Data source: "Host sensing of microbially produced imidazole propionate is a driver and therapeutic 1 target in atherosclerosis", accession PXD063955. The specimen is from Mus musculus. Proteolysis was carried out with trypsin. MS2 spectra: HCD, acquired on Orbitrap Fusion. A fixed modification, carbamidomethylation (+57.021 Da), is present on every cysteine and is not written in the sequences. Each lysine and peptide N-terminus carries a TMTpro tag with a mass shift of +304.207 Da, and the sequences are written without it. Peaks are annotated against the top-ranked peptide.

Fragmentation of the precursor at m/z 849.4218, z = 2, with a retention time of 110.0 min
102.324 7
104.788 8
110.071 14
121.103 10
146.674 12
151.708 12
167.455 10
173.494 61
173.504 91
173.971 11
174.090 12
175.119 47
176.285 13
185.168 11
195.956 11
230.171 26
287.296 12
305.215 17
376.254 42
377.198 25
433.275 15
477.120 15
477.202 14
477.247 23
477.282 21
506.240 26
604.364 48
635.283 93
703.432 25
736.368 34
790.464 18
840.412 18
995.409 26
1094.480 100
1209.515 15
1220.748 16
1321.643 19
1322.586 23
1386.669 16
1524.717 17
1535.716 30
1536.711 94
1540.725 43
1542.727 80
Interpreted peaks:
- 175.119: y1
- 305.215: cleaved tag
- 376.254: b1
- 377.198: y3
- 506.240: y4
- 604.364: b3
- 635.283: y5
- 703.432: b4
- 790.464: b5
- 840.412: prec-H2O^2+
- 995.409: y9
- 1094.480: y10
- 1209.515: y11
- 1321.643: b10
- 1322.586: y12
Likeliest peptide: ALDVSASDEEMAR, 99%
PTMs: only the fixed ones
Bond coverage: 9 of 12
Source protein: Acylamino-acid-releasing enzyme (Apeh, Q8R146)
Taxon: Mus musculus
Measured neutral mass: 1696.829 Da